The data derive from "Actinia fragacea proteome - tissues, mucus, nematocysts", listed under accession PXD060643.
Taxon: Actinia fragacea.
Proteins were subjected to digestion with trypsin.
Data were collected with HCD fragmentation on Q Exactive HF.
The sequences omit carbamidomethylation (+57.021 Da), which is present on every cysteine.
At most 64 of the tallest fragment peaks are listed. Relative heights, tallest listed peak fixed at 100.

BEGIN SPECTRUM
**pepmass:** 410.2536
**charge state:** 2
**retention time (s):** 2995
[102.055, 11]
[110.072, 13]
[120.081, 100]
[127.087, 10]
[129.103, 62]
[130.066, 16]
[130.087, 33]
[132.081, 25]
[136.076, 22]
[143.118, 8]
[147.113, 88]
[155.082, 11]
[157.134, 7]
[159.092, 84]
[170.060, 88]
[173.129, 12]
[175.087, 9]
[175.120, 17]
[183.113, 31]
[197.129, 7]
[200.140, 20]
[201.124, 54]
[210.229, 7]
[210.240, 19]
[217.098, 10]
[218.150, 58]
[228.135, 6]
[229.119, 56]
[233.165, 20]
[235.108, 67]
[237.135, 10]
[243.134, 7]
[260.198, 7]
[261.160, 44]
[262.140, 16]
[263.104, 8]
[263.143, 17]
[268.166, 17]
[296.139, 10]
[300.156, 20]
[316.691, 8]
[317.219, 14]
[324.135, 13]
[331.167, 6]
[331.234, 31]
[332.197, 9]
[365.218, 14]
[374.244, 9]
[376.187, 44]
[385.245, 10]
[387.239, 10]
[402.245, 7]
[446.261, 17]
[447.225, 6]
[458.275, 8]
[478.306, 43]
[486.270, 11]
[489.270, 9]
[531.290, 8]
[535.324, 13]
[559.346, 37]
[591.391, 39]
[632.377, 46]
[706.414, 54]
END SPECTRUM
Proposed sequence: LDIFLAK
Confidence: about even
Could also be: LDIFIAK [about even]
Mass alone cannot separate the I and L versions.
Precursor neutral mass: 818.493 Da
Ions assigned (best match): {"147.113": "y1", "218.150": "y2", "331.234": "y3", "478.306": "y4", "591.391": "y5", "706.414": "y6", "229.119": "b2", "489.270": "b4", "129.103": "y1-H2O", "130.087": "y1-NH3", "200.140": "y2-H2O", "201.124": "a2", "332.197": "internal-FLA", "374.244": "internal-IFL", "376.187": "internal-DIF", "120.081": "imm. F"}